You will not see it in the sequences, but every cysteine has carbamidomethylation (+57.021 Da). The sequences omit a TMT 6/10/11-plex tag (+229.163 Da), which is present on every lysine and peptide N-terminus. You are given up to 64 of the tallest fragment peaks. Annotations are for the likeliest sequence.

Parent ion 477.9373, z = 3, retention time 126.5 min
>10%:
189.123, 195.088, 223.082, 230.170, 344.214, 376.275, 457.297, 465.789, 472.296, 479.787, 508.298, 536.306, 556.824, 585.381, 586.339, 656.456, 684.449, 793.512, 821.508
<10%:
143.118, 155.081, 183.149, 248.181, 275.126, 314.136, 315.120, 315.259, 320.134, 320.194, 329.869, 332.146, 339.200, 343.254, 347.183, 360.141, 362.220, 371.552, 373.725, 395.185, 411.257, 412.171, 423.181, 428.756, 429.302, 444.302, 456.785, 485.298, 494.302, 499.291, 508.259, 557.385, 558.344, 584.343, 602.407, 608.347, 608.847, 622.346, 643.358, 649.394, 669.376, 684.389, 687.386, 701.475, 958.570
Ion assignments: 189.12 y2, 343.25 b1, 472.30 b2, 585.38 b3, 684.45 b4, 821.51 b5, 411.26 b5++, 958.57 b6, 479.79 b6++, 508.30 b7++, 556.82 b8++, 622.35 b9++, 499.29 b7-H2O++, 315.26 a1, 444.30 a2, 557.39 a3, 656.46 a4, 793.51 a5, 155.08 int GP, 195.09 int HG, 275.13 int HH, 332.15 int HHG, 423.18 int HGPM, 230.17 tag ion
Top candidate: LELVHHGPMAV
Match confidence: secure, 99%
Modifications: only the fixed ones; Monoisotopic mass: 1430.7907 Da; Explained intensity: 67%; Backbone bonds with an ion: 9 of 10; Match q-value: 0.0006; Source protein: Dipeptidyl peptidase 1 (CTSC, P53634); Protein positions: 362-372; Organism: Homo sapiens

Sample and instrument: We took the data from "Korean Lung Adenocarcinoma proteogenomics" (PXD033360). Sample organism: Homo sapiens. Sample details: material: lung tissue; clinical group: never-smoker lung adenocarcinoma without EGFR or ALK alteration; extract: tryptic peptides, high-pH reversed-phase fraction, global proteome; fraction: 2. The proteins underwent trypsin digestion. Instrument: Q Exactive; fragmentation: HCD.